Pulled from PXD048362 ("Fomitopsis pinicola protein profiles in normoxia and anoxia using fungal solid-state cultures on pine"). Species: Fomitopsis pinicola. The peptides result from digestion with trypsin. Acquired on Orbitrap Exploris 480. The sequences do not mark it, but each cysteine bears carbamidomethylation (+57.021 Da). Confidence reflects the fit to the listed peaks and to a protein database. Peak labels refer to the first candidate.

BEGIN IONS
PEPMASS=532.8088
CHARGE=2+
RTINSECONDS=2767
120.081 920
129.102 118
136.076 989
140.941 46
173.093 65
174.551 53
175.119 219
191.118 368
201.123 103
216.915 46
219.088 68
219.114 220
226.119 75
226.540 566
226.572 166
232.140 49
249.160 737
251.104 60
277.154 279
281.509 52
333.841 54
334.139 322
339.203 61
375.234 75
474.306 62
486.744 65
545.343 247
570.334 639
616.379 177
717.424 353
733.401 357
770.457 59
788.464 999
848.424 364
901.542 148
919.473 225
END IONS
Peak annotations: y1 +R = 175.119; y3 +LS = 375.234; y4 +V = 474.306; y5 +A = 545.343; y6 +A = 616.379; y7 +T = 717.424; y8 +A = 788.464; y9 +L = 901.542; b2 +YL = 277.154; y8-H2O = 770.457; a2 = 249.160; internal AT = 173.093; internal LS = 201.123; Y immonium = 136.076
What it could be:
  YLATAAVLSR [0.99]
PTMs: none
Elemental formula: C48H81N13O14
Calculated monoisotopic mass: 1063.6026 Da
Precursor mass error: +0.4 ppm
Share of listed intensity explained: 48%
Cleavages seen: 8 of 9
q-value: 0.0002
Measured neutral mass: 1063.603 Da
Order taken from the database: L8-S9
Further peaks fit a co-eluting peptide: FADYPQLGR/2 at m/z 533.77, with b2 = 219.114; y2 = 232.140; b3 = 334.139; y5 = 570.334; y6 = 733.401; y7 = 848.424